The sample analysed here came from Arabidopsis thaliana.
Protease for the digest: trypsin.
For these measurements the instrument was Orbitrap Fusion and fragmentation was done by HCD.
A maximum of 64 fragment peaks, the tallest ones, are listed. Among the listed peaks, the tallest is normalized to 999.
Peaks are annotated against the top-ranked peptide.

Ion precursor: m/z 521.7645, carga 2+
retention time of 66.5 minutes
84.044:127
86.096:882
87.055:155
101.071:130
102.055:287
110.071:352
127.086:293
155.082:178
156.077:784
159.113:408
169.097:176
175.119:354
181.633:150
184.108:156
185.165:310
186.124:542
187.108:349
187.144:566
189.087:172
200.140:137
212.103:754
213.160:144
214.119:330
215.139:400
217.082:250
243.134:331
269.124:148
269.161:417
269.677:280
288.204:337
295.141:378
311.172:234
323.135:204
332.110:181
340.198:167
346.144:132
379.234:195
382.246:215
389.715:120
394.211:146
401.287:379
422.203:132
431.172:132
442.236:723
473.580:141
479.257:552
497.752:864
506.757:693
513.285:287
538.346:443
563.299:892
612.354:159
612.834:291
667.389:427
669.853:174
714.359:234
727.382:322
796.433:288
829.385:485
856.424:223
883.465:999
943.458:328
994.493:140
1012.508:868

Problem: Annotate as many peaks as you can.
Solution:
86.10: Imm-L/I
156.08: y1
269.16: y2
159.11: a2
110.07: Imm-H
187.11: b2
943.46: y8
727.38: y6
513.29: y4
102.06: Imm-E
856.42: y7
382.25: y3
332.11: int. SED
169.10: b2-H2O
612.35: y5
346.14: int. DVM
431.17: b4
84.04: Imm-E-H2O

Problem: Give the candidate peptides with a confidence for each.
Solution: VSEDVMLLH
Estimated confidence: near certain, 99%